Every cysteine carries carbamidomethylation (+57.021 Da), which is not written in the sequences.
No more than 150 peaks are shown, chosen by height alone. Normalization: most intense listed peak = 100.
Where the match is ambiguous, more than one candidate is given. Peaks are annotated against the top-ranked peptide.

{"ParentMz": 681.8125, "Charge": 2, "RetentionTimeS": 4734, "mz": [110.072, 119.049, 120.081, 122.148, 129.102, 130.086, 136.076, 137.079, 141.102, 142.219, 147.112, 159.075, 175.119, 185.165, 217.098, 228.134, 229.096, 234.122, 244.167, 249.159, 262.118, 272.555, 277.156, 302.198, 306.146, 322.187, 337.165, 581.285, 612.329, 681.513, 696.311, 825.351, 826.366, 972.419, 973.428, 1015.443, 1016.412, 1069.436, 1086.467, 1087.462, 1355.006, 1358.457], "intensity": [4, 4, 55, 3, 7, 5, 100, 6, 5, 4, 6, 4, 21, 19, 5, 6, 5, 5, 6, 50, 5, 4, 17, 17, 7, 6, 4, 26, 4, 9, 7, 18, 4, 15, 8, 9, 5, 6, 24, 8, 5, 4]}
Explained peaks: 136.076 -> Imm-Y | 120.081 -> Imm-F | 249.159 -> a2 | 581.285 -> y4 | 1086.467 -> y8 | 175.119 -> y1 | 825.351 -> y6 | 277.156 -> b2 | 972.419 -> y7 | 1087.462 -> y8 13C | 973.428 -> y7 13C | 696.311 -> y5 | 228.134 -> int LN | 1069.436 -> y8-NH3 | 137.079 -> Imm-Y 13C | 322.187 -> y2 | 262.118 -> int NF | 234.122 -> int NF-CO
Candidates, best first:
1. YLNFEDCVFR (99%)
Modified residues: only the fixed ones
Chemical formula: C62H87N15O18S
Theoretical neutral mass: 1361.6074 Da
Precursor error: +2.2 ppm
From protein: Uncharacterized protein (PHATRDRAFT_54869, B7G685)
Taxon: Phaeodactylum tricornutum
Precursor neutral mass: 1361.610 Da

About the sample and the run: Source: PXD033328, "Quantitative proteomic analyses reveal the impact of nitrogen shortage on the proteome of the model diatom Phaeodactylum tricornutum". This one is from Phaeodactylum tricornutum. Sample details: strain: Pt1 CCMP2561; material: cells; time: 7 days. Cleaved with trypsin. MS/MS on Q Exactive HF, fragmentation by HCD.